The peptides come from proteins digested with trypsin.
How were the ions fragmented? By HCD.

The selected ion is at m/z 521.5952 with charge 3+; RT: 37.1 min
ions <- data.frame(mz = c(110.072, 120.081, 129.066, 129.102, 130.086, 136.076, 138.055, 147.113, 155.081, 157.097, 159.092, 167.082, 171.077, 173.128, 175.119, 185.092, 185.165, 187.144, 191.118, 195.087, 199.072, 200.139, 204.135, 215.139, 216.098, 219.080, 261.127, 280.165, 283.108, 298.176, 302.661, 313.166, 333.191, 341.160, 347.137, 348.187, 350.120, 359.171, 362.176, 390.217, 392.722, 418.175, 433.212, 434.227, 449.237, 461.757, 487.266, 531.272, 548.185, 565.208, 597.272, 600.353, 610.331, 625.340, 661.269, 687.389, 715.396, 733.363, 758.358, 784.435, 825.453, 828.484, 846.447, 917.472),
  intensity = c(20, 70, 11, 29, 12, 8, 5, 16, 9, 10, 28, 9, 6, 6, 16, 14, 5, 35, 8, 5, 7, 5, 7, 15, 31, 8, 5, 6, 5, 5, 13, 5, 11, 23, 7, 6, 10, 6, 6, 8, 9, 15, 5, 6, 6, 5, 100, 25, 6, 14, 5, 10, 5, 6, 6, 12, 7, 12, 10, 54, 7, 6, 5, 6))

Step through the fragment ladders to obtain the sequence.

Neutral precursor mass: 1561.764 Da, from m/z 521.5952 at charge 3+.

Here is the y series, read from the C-terminus and starting from water plus a proton (19.018):
y1 147.113: +128.095 = K
y2 333.191: +186.078 = W
y3 390.217: +57.026 = G
y4 487.266: +97.049 = P
y5 600.353: +113.087 = L/I
y6 687.389: +87.036 = S
y7 784.435: +97.046 = P
Subtract the last y ion from the whole peptide (MH+): 778.34 = a gap, left open

Reading from the N-terminal end, the b series starts at a proton (1.007):
b2 216.098: +215.091 = a mass that would fit N + T, or Q + S
b3 347.137: +131.039 = M
b4 418.175: +71.038 = A
b5 565.208: +147.033 = M(+15.99)

Across the two ladders, b 565.208 to the complement of y 784.435: 214.14 = a mass that would fit L/I + T

Reading, N- to C-terminus: [215.091]MAM[+15.9949][214.14]PSLPGWK (unresolved stretches are given as masses). Read L as L or I.

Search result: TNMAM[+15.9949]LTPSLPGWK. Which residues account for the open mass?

215.091: TN, 215.091 by calculation
214.14: LT, 214.132 by calculation
Peptide mass: 1561.763 Da (calculated).

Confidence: 0.99
What each peak is: 487.266 y4 | 784.435 y7 | 187.144 int(LT-CO) | 216.098 b2 | 129.102 y1-H2O | 159.092 immonium W | 341.160 int(PGW) | 147.113 y1 | 215.139 int(LT) | 418.175 b4 | 565.208 b5 | 185.092 int(PS) | 687.389 y6 | 130.086 y1-NH3 | 333.191 y2 | 600.353 y5 | 157.097 int(PS-CO) | 350.120 int(MAM[+15.9949]) | 392.722 y7++ | 155.081 int(PG) | 167.082 int(PS-H2O) | 390.217 y3 | 219.080 int(AM[+15.9949]) | 347.137 b3 | 199.072 b2-NH3 | 362.176 int(M[+15.9949]LT) | 548.185 b5-NH3 | 661.269 b6-NH3 | 280.165 int(PSL-H2O) | 261.127 int(M[+15.9949]L) | 298.176 int(PSL) | 433.212 int(AM[+15.9949]LT)